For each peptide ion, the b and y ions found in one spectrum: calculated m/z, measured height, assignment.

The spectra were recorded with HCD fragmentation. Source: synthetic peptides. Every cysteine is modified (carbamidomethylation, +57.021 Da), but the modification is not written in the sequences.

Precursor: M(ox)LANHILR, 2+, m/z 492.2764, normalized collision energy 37
175.119	38	y1+
261.127	20	b2+
269.677	12	y4++
288.203	22	y2+
326.698	8	y5++
332.164	9	b3+
362.217	12	y6++
401.287	26	y3+
418.759	9	y7++
446.207	5	b4+
538.346	32	y4+
583.266	3	b5+
652.389	52	y5+
723.426	100	y6+
836.510	16	y7+

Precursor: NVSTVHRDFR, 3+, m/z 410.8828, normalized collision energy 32
175.119	26	y1+
214.119	7	b2+
297.161	3	y4++
322.187	56	y2+
365.691	15	y5++
415.225	13	y6++
437.214	7	y3+
465.749	25	y7++
509.265	100	y8++
528.765	14	b9++
558.799	13	y9++

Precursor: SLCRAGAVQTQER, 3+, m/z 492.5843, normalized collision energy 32
175.119	14	y1+
201.123	8	b2+
267.138	2	y4++
304.162	7	y2+
331.167	2	y5++
358.679	4	b7++
408.213	3	b8++
432.220	14	y3+
517.255	5	b4+
533.268	67	y4+
558.299	6	y10++
588.292	2	b5+
638.315	100	y11++
645.314	19	b6+
661.326	61	y5+
694.857	4	y12++
716.351	76	b7+
760.395	7	y6+
815.419	26	b8+
831.432	2	y7+
888.453	3	y8+
943.478	4	b9+
959.490	2	y9+

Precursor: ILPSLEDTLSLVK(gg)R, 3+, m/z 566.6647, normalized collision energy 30
175.119	9	y1+
227.175	26	b2+
315.208	3	y4++
358.724	6	y5++
415.266	2	y6++
417.257	15	y2+
516.325	30	y3+
629.409	19	y4+
644.367	31	y10++
687.883	8	y11++
716.441	50	y5+
736.409	100	y12++
792.951	3	y13++
829.525	9	y6+
930.573	9	y7+
1045.600	12	y8+
1174.643	8	y9+
1287.727	5	y10+

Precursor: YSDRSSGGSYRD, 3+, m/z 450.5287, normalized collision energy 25
251.103	2	b2+
270.624	2	y4++
453.209	3	y3+
492.728	4	y9++
540.241	3	y4+
550.242	27	y10++
593.758	100	y11++
597.263	4	y5+
654.284	5	y6+
696.295	1	b6+

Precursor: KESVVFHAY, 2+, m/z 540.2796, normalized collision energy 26
182.081	12	y1+
253.118	26	y2+
258.145	9	b2+
345.177	3	b3+
390.177	25	y3+
414.224	100	b7++
444.245	5	b4+
449.743	98	b8++
537.246	23	y4+
543.314	11	b5+
636.314	17	y5+
690.382	31	b6+
735.382	7	y6+
822.414	54	y7+
827.441	28	b7+
898.478	4	b8+
951.457	50	y8+

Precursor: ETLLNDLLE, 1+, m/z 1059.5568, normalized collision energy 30
231.098	31	b2+
261.145	12	y2+
344.182	100	b3+
457.266	44	b4+
686.336	66	b6+
799.420	34	b7+

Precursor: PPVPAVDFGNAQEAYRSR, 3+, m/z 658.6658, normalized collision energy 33
175.119	2	y1+
195.113	7	b2+
262.151	1	y2+
294.181	15	b3+
326.680	1	y5++
576.281	3	y10++
649.815	33	y11++
652.353	2	y5+
676.366	3	b7+
707.329	10	y12++
756.863	12	y13++
792.382	12	y14++
840.908	100	y15++
890.442	12	y16++
909.454	2	y7+
938.969	26	y17++
994.499	1	b10+

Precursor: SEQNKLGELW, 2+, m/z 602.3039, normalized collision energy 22
205.097	100	y1+
217.082	33	b2+
318.181	48	y2+
345.140	10	b3+
443.717	9	b8++
447.224	2	y3+
459.183	8	b4+
494.267	43	y8++
500.259	18	b9++
504.245	8	y4+
558.788	3	y9++
587.278	8	b5+
617.329	12	y5+
700.362	13	b6+
745.424	8	y6+
757.384	5	b7+
859.467	22	y7+
886.427	43	b8+
987.526	22	y8+
999.511	65	b9+

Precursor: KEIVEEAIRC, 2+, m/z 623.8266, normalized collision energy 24
179.048	13	y1+
258.145	21	b2+
335.150	21	y2+
371.229	44	b3+
448.234	14	y3+
470.297	37	b4+
495.258	4	y8++
519.271	29	y4+
534.806	75	b9++
599.340	24	b5+
648.313	44	y5+
728.383	11	b6+
777.356	89	y6+
799.420	7	b7+
876.424	100	y7+
912.504	12	b8+
989.508	99	y8+
1068.605	7	b9+
1118.551	92	y9+

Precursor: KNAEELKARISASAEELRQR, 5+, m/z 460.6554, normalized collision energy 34
175.119	68	y1+
243.145	2	b2+
286.685	65	y4++
303.178	7	y2+
314.182	5	b3+
351.206	12	y5++
415.728	5	y6++
442.745	4	b8++
443.225	4	b4+
451.246	16	y7++
466.928	4	b13+++
472.595	5	y12+++
494.762	18	y8++
496.274	84	y13+++
530.281	11	y9++
538.973	100	y14+++
573.797	16	y10++
576.667	35	y15+++
577.338	16	b10++
619.682	37	y16+++
630.339	9	y11++
662.696	40	y17+++
666.364	7	b18+++
686.375	16	y18+++
699.889	5	b13++
735.407	9	b14++